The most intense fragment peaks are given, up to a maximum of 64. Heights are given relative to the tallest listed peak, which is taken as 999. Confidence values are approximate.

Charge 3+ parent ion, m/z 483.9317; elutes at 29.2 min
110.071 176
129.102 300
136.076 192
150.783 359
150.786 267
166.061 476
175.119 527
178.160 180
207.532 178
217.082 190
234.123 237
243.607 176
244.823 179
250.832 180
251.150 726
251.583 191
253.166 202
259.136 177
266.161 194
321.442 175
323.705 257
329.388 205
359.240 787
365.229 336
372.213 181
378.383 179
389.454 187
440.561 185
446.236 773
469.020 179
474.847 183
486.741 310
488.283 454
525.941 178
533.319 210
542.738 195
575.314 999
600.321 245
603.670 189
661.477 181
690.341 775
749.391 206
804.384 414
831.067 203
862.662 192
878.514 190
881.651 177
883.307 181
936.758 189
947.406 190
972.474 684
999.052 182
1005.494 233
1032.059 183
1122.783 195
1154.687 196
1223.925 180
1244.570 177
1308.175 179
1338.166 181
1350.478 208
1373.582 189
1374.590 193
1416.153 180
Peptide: IHKVPANDSEALR
Confidence: almost certain, 99%
Mods: none
Precursor error: -0.2 ppm
Intensity explained: 44%
Backbone bonds with an ion: 9 of 12
From protein: Guanosine nucleotide diphosphate dissociation inhibitor (CHLRE_09g388467v5, A8J146)
Residues: 115-127
Organism: Chlamydomonas reinhardtii
Matched peaks:
Imm-H	110.07
y1	175.12
b2	251.15
b6^2	323.71
y3	359.24
int HKV	365.23
b7-NH3^2	372.21
y12^3	446.24
y9^2	486.74
y4	488.28
y5	575.31
y11^2	600.32
y6	690.34
y7	804.38
y9	972.47

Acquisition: organism=Chlamydomonas reinhardtii. Sample conditions: material: soluble secretome of mating gametes; extract: SDS-PAGE gel slice, tryptic digest. The protease used was trypsin. Acquisition instrument: Orbitrap Fusion.